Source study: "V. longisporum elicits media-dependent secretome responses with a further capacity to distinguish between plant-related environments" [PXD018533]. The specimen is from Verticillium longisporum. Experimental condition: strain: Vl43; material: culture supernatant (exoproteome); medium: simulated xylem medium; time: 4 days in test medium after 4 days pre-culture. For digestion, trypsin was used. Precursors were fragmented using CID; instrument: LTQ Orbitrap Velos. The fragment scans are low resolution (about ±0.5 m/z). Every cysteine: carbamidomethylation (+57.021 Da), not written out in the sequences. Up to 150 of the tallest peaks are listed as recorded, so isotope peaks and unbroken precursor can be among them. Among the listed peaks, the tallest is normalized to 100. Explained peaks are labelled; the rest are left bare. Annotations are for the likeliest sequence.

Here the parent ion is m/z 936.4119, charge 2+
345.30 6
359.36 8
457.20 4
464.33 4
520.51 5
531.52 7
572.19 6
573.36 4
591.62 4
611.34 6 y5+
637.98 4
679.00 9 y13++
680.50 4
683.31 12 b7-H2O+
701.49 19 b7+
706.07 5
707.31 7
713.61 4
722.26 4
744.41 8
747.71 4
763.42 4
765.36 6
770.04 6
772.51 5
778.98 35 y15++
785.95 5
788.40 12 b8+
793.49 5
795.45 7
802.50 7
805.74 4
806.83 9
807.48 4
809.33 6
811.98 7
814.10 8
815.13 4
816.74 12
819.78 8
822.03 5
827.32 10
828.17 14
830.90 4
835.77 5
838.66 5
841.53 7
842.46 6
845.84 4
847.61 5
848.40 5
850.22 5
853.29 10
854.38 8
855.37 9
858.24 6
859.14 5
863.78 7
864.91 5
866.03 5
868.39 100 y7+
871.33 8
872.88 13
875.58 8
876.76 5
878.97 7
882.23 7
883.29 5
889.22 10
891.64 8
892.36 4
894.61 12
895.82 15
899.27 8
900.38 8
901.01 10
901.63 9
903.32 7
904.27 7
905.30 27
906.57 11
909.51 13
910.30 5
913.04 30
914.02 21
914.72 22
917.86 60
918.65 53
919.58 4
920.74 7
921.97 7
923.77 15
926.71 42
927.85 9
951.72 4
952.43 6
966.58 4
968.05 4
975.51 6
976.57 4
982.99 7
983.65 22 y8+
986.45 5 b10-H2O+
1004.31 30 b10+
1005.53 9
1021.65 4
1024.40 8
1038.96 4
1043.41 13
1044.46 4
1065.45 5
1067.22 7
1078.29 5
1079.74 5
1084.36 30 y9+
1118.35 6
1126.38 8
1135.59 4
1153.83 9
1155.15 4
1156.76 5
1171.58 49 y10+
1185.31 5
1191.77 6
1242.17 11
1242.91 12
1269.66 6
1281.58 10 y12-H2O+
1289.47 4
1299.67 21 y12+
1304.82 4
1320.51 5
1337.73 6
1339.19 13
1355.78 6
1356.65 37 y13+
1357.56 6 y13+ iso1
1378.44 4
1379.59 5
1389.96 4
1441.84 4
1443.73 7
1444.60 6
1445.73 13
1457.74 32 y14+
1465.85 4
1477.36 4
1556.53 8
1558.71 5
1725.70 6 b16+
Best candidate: WEVTGGASTDPCSETFK
ID confidence: 99%
Mods: only the fixed ones
Elemental formula: C80H118N20O30S
Monoisotopic mass: 1870.8043 Da
Backbone bonds with an ion: 10 of 16
Precursor neutral mass: 1870.809 Da
Residues whose order the peaks leave open: W1-E2, G6-A7, P11-C12, S13-F16